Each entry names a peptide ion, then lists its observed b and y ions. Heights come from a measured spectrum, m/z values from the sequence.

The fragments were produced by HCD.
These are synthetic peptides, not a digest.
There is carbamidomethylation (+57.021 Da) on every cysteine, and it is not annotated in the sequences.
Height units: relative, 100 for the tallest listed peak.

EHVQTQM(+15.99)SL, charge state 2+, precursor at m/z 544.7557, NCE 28
132.102 29 y1
219.134 100 y2
267.109 22 b2
362.175 20 b6(2+)
366.169 47 y3
366.177 47 b3
435.692 34 b7(2+)
494.228 26 y4
494.236 26 b4
723.334 56 y6
723.342 56 b6
870.377 42 b7
957.409 26 b8

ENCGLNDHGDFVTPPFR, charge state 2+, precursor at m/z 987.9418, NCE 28
175.119 7 y1
419.240 7 y3
461.145 5 b4
516.293 100 y4
574.229 5 b5
586.796 2 y10(2+)
617.341 31 y5
701.331 8 y12(2+)
716.409 7 y6
757.873 2 y13(2+)
786.384 8 y14(2+)
803.299 2 b7
863.477 27 y7
866.399 24 y15(2+)
923.420 11 y16(2+)
940.358 14 b8
997.379 4 b9
1035.526 30 y9
1112.406 8 b10
1172.585 22 y10
1259.475 5 b11
1287.612 11 y11
1358.543 13 b12
1401.655 10 y12
1459.591 16 b13

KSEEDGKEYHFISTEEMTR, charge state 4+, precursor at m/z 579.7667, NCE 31
173.092 3 b3(2+)
175.119 20 y1
216.134 3 b2
276.167 19 y2
401.847 20 b10(3+)
407.207 38 y3
450.870 13 b11(3+)
452.206 3 b8(2+)
474.219 4 b4
488.565 6 b12(3+)
517.576 4 b13(3+)
533.738 4 b9(2+)
536.250 75 y4
576.607 11 y14(3+)
589.246 26 b5
602.267 90 b10(2+)
646.268 3 b6
657.963 3 y16(3+)
665.292 37 y5
675.802 51 b11(2+)
729.988 6 y18(3+)
732.344 13 b12(2+)
766.340 28 y6
771.848 4 y12(2+)
775.860 11 b13(2+)
826.384 9 b14(2+)
853.372 100 y7
890.905 7 b15(2+)
955.426 5 b16(2+)
966.456 25 y8
986.441 3 y16(2+)
1113.525 6 y9

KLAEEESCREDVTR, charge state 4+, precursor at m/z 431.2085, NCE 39
175.119 100 y1
242.186 7 b2
259.140 11 y6(3+)
276.167 26 y2
313.223 14 b3
375.235 34 y3
388.206 8 y6(2+)
442.266 12 b4
468.222 24 y7(2+)
490.262 15 y4
494.216 3 y12(3+)
511.738 68 y8(2+)
571.309 8 b5
576.259 18 y9(2+)
619.305 13 y5
640.780 3 y10(2+)

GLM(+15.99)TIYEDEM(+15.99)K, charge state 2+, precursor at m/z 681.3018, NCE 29
147.113 4 y1
171.113 16 b2
294.148 14 y2
318.148 25 b3
415.665 1 y6(2+)
419.196 19 b4
423.191 7 y3
472.207 1 y7(2+)
532.280 5 b5
538.218 18 y4
596.249 8 y9(2+)
652.791 1 y10(2+)
667.260 21 y5
695.343 1 b6
830.324 100 y6
943.408 24 y7
1044.455 35 y8
1191.491 6 y9

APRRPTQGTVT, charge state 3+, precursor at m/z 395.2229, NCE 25
120.066 38 y1
219.134 3 y2
340.204 3 b6(2+)
404.233 2 b7(2+)
432.744 8 b8(2+)
483.267 67 b9(2+)
532.802 100 b10(2+)

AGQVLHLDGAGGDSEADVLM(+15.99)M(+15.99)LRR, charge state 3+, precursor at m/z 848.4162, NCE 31
129.066 15 b2
175.119 33 y1
257.124 100 b3
356.193 51 b4
469.277 20 b5
475.767 14 y7(2+)
568.799 2 y9(2+)
606.336 55 b6
633.321 2 y10(2+)
676.837 16 y11(2+)
719.420 29 b7
834.447 27 b8
846.895 5 b18(2+)
855.401 31 y16(2+)
891.468 5 b9
912.914 30 y17(2+)
950.527 4 y7
962.505 9 b10
969.456 28 y18(2+)
1019.527 4 b11
1037.986 25 y19(2+)
1076.548 4 b12
1094.528 12 y20(2+)
1191.575 6 b13
1593.714 5 b17

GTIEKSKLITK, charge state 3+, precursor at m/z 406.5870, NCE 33
147.113 88 y1
159.076 37 b2
248.160 100 y2
345.231 5 y6(2+)
361.245 36 y3
409.279 26 y7(2+)
473.800 31 y8(2+)
474.329 32 y4
530.342 48 y9(2+)
602.424 13 y5
689.456 77 y6
817.551 44 y7
946.593 21 y8

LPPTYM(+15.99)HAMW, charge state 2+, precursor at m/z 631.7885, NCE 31
205.097 33 y1
211.144 47 b2
308.197 1 b3
336.138 24 y2
428.705 5 b7(2+)
464.223 11 b8(2+)
526.720 17 y8(2+)
529.744 2 b9(2+)
544.234 15 y4
575.246 100 y9(2+)
691.269 5 y5
854.332 7 y6
856.402 1 b7
927.439 5 b8
955.380 8 y7
1052.433 94 y8
1058.480 3 b9
1149.486 6 y9